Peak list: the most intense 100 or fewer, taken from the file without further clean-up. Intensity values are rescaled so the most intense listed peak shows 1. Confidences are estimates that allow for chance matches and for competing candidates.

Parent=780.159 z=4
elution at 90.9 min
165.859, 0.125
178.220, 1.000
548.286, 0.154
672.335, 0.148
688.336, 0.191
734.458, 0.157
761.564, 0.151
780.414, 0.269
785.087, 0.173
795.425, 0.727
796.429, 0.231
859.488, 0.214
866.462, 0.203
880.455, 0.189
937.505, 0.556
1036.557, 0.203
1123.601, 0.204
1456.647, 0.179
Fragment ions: 795.425 (y6); 866.462 (y7); 937.505 (y8); 1036.557 (y9); 1123.601 (y10); 796.429 (y6 iso1)
Peptide: LGQALTEVYAK(gg)ANSFTVSSVAAPSWLHR
Match confidence: 0.60
Precursor neutral mass: 3116.607 Da

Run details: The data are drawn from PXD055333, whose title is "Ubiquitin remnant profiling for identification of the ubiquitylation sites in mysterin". Origin (species): Homo sapiens. Recorded for this sample: strain: HEK293T; material: cells; genotype: mysterin RING finger and ATPase mutant (H4014N/K2426A/K2775A) overexpression; extract: K-ε-GG ubiquitin remnant peptide enrichment. For digestion, trypsin was used. Recorded with HCD fragmentation (instrument: Orbitrap Fusion Lumos).